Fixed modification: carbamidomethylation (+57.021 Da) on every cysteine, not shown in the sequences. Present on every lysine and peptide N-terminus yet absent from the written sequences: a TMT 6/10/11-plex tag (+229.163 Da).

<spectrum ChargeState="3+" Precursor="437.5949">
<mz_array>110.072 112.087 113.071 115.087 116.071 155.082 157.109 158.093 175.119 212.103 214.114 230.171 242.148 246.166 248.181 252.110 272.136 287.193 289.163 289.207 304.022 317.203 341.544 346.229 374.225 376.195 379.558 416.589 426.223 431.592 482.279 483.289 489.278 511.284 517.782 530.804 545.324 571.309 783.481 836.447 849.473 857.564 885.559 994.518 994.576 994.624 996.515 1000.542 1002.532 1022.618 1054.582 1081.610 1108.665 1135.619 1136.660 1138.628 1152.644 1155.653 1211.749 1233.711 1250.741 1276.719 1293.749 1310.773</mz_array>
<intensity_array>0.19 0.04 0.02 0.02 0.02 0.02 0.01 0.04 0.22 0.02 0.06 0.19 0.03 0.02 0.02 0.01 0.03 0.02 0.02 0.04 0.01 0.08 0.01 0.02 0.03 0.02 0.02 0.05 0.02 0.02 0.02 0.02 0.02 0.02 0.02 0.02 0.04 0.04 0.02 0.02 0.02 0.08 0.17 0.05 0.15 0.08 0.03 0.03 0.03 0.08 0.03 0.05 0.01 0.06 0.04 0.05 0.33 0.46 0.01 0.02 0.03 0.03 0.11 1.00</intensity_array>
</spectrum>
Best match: SPNKHNR (confidence 0.98)
Mass error: +0.6 ppm | Bond coverage: 5 of 6 | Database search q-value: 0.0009 | Source protein: Elongation factor 2 (EEF2, P13639) | Residues: 595-601 | Residues the ladder does not order: P2-N3
Fragment matches: y1 (175.119); y2 (289.163); y3 (426.223); y4 (783.481); y6 (994.576); b1 (317.203); b4 (885.559); b5 (1022.618); b6 (1136.660); y1-H2O (157.109); y1-NH3 (158.093); y2-NH3 (272.136); y6-NH3++ (489.278); a1 (289.207); a4 (857.564); a5 (994.624); a6 (1108.665); parent-H2O+++ (431.592); parent (1310.773); immonium H (110.072); immonium R-NH3 (112.087); cleaved tag (230.171)

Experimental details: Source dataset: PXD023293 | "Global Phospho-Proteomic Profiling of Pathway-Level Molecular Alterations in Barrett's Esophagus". Source species: Homo sapiens. The sample: material: esophageal biopsy; multiplexed: Barrett's esophagus, paired adjacent normal and non-Barrett's control biopsies. The protein sample was treated with trypsin for digestion. The measurements were made on Q Exactive HF-X. Fragments with a clear isotope pattern were recalculated as singly charged ions.